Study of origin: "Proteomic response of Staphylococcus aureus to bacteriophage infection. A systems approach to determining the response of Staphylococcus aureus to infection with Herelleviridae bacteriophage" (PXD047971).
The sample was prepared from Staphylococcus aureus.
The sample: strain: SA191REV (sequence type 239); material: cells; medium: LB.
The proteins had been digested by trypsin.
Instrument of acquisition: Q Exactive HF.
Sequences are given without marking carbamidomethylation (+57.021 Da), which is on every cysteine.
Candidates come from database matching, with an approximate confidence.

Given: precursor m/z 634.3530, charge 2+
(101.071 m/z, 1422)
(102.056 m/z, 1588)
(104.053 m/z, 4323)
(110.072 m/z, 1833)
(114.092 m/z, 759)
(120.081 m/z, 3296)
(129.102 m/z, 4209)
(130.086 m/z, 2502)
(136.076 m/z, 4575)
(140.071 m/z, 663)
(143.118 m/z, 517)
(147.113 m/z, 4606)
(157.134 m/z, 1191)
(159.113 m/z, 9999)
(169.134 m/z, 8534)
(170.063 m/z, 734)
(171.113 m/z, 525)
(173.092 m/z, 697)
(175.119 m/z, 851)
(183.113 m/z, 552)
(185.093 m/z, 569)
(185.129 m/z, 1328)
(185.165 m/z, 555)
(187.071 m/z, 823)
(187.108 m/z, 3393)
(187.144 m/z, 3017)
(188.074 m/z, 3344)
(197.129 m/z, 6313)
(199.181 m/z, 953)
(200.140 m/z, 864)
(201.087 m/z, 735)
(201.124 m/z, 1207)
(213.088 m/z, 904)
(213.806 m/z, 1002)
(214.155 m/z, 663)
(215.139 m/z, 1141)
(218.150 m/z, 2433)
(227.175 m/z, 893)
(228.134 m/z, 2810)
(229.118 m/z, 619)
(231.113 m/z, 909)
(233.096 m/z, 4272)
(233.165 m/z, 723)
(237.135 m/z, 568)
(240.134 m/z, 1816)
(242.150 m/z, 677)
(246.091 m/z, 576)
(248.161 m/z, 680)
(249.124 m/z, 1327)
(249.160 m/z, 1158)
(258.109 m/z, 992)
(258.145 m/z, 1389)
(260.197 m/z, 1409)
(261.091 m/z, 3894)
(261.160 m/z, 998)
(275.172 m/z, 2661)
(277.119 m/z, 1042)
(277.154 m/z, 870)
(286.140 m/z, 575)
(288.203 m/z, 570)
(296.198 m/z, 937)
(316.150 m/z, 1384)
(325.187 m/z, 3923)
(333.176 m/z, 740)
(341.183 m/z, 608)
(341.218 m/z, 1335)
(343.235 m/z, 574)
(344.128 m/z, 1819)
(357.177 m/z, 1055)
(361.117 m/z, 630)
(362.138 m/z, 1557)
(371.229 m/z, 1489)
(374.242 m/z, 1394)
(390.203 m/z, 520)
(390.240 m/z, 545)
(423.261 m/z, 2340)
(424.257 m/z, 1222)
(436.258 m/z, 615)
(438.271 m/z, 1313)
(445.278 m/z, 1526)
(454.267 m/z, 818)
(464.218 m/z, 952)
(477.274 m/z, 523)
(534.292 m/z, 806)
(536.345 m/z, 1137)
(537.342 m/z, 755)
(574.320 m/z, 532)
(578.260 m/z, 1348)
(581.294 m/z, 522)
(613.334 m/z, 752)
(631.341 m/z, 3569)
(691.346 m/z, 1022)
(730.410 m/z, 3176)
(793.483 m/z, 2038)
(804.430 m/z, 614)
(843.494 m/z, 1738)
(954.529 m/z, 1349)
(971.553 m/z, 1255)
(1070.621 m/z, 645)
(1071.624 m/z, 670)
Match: METIGSIIYLK [confident]
Mods: none; Calculated mass: 1266.6894 Da; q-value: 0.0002; Neutral mass: 1266.691 Da
Ions assigned: immonium E at 102.06 | immonium M at 104.05 | y1-H2O at 129.10 | y1-NH3 at 130.09 | immonium Y at 136.08 | y1 at 147.11 | a2 at 233.10 | internal-IGS-H2O at 240.13 | internal-IGS at 258.15 | y2 at 260.20 | b2 at 261.09 | b3-H2O at 344.13 | b3 at 362.14 | internal-IGSI at 371.23 | internal-IIY at 390.24 | y3 at 423.26 | y8-NH3^2 at 445.28 | internal-SIIY at 477.27 | y4 at 536.35 | y7 at 793.48
Probably co-isolated: SVEFLLNMDAK (2+), giving b2 at 187.11 | y2 at 218.15 | b3 at 316.15 | y3 at 333.18 | y4 at 464.22 | y5 at 578.26 | y6 at 691.35 | y7 at 804.43